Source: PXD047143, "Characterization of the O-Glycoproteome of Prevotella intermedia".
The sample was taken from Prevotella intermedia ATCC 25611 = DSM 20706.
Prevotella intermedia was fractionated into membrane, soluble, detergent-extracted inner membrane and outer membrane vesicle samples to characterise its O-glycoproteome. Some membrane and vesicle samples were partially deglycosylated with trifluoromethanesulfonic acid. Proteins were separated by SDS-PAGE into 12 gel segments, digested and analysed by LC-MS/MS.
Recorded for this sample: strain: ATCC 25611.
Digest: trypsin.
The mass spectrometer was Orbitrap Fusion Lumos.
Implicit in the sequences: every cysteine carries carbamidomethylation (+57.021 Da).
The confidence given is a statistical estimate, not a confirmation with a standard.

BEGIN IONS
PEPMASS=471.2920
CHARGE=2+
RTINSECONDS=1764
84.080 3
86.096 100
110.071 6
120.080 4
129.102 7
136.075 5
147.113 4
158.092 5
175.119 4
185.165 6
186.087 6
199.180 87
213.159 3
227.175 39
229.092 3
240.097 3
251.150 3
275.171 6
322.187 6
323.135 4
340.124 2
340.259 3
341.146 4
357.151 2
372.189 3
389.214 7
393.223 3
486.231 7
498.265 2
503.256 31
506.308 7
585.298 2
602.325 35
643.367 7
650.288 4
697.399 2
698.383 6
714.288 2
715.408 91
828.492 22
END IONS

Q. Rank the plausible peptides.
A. ILLVNNGAK [0.99]

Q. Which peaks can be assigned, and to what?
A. 147.113 (y1); 275.171 (y3); 389.214 (y4); 503.256 (y5); 602.325 (y6); 715.408 (y7); 828.492 (y8); 227.175 (b2); 340.259 (b3); 129.102 (y1-H2O); 372.189 (y4-NH3); 486.231 (y5-NH3); 585.298 (y6-NH3); 698.383 (y7-NH3); 199.180 (a2); 185.165 (int LV-CO); 213.159 (int LV); 229.092 (int NN); 357.151 (int NNGA); 84.080 (immonium K-NH3); 86.096 (immonium L/I)

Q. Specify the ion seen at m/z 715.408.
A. The signal at m/z 715.408 corresponds to y7, namely the last 7 residues (LVNNGAK), charge 1+.